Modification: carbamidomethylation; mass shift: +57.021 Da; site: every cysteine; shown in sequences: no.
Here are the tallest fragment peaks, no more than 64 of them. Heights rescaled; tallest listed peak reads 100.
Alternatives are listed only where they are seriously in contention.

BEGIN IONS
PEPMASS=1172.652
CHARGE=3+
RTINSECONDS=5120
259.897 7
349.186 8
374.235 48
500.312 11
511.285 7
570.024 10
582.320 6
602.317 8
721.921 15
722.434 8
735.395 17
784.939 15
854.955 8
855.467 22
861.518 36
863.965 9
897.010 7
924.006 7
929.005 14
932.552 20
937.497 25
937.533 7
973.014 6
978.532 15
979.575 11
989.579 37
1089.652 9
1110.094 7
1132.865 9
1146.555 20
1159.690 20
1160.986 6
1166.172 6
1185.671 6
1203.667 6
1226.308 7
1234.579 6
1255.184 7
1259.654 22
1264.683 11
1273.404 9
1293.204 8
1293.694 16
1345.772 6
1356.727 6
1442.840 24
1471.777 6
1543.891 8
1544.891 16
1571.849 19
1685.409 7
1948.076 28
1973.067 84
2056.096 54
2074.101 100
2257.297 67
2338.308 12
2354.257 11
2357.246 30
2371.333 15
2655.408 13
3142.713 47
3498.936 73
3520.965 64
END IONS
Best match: TADEKNTSLSVLPIVGTFVTPSVAVGAGFGLINIK
Posterior probability: 0.90
Calculated mass: 3514.9287 Da; Matched intensity: 68%; Cleavages seen: 16 of 34; Protein match: Uncharacterized protein (Fjoh_3442, A5FEB7); Neutral mass: 3514.934 Da; Residues the ladder does not order: T1-V11, G16-T17, S22-V23, A24-V25, G28-I32, N33-I34
Assigned peaks:
374.235  y3
511.285  internal PSVAVG
721.921  y15(2+)
735.395  b14(2+)
784.939  b15(2+)
854.955  b17-H2O(2+)
855.467  b17-NH3(2+)
861.518  y8
863.965  b17(2+)
932.552  y9
937.497  b18(2+)
937.533  y19-NH3(2+)
978.532  b19-NH3(2+)
989.579  y10
1146.555  b11
1159.690  y12
1185.671  y24(2+)
1255.184  b25-H2O(2+)
1259.654  b12
1345.772  y14
1356.727  b13
1442.840  y15
1543.891  y16
1571.849  b32(2+)
1685.409  b34(2+)
1948.076  y20
1973.067  b19
2056.096  b20-H2O
2074.101  b20
2257.297  y23
2357.246  b23
2655.408  b27
3142.713  b32

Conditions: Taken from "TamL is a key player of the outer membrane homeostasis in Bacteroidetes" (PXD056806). This one is from Flavobacterium johnsoniae. Sample details: medium: CYE medium. Digestion was done with trypsin. Instrument used: timsTOF Pro.